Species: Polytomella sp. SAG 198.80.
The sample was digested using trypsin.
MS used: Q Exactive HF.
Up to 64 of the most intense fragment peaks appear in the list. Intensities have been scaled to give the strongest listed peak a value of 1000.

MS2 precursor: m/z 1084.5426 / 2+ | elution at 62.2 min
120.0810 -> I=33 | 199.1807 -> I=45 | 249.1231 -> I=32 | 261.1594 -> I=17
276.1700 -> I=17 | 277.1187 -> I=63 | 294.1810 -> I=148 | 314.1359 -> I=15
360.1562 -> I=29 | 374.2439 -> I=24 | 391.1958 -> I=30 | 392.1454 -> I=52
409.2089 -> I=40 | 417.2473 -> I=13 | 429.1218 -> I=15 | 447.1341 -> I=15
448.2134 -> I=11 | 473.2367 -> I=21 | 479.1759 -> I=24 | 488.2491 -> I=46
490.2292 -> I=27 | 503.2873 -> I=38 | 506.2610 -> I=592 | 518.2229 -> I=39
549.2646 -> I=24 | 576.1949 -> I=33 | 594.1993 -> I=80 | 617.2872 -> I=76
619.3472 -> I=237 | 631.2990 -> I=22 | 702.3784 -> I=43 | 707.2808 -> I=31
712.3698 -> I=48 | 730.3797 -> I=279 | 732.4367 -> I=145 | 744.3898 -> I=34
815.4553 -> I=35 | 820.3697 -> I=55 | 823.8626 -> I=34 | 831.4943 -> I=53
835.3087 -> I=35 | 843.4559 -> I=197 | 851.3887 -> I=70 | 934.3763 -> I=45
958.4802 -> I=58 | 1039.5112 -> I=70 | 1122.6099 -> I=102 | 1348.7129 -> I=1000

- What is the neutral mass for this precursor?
  2167.071 Da, i.e. (m/z − 1.00728) × 2.

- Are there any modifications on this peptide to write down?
  No modifications to list.

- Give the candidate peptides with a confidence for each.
  ILFEDSDPESGFVLLPDFK, probability 0.99

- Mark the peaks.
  {"1348.7129": "y12", "506.2610": "y4", "619.3472": "y5", "294.1810": "y2", "732.4367": "y6", "1122.6099": "y10", "277.1187": "int FE", "820.3697": "b7", "831.4943": "y7", "392.1454": "int FED", "488.2491": "y4-H2O", "199.1807": "a2", "409.2089": "y3", "518.2229": "int PESGF", "503.2873": "b4", "120.0810": "imm. F", "249.1231": "int FE-CO", "391.1958": "y3-H2O", "360.1562": "int PDF", "479.1759": "int FEDS", "374.2439": "b3", "473.2367": "int LPDF", "261.1594": "int LF", "276.1700": "y2-H2O", "447.1341": "int EDSD", "314.1359": "int PES", "417.2473": "int GFVL"}